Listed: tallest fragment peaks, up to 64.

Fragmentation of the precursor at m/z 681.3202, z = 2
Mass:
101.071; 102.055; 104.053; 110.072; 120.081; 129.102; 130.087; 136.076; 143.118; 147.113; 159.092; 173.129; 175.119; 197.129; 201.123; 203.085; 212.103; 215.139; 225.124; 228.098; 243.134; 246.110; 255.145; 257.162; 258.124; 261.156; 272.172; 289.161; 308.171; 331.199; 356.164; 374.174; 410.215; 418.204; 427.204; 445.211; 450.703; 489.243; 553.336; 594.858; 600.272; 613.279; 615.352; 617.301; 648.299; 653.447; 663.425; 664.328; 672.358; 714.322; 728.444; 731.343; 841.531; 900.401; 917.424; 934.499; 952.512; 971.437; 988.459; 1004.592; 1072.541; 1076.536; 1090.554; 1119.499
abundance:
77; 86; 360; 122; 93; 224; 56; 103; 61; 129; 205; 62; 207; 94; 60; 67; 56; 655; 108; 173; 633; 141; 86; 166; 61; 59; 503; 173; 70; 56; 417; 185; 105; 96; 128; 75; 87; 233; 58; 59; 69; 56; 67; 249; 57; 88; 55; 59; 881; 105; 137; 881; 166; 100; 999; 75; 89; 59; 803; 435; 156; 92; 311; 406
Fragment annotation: y1 +R at 175.119, y2 +N at 289.161, y3 +E at 418.204, y4 +A at 489.243, y5 +Q at 617.301, y6 +N at 731.343, y7 +W at 917.424, y8 +A at 988.459, y9 +M at 1119.499, b2 +EL at 243.134, b3 +M at 374.174, b4 +A at 445.211, y5-NH3 at 600.272, y6-NH3 at 714.322, y7-NH3 at 900.401, y7-NH3^2 at 450.703, y8-NH3 at 971.437, b2-H2O at 225.124, b3-H2O at 356.164, b4-H2O at 427.204, b5-H2O at 613.279, a1 at 102.055, a2 at 215.139, int(MA) at 203.085, int(AW) at 258.124, imm Q at 101.071, imm M at 104.053, imm W at 159.092
Peptide call: ELMAWNQAENR
How sure: 0.99
Lower-ranked matches: none in contention
Modified residues: none | Formula: C57H88N18O19S | Theoretical neutral mass: 1360.6194 Da | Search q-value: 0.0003 | Protein: Small ribosomal subunit protein mS26 (MRPS26, Q9BYN8) | Location: 104-114 | Taxon: Homo sapiens | Order not shown by the fragments: E1-L2

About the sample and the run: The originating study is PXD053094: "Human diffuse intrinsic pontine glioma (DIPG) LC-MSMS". Sample organism: Homo sapiens. The sample: material: anti-Flag immunoprecipitate from whole-cell lysate; extract: Flag affinity pull-down, SDS-PAGE gel bands. The peptides result from digestion with trypsin. MS instrument: Q Exactive HF | fragmentation: HCD.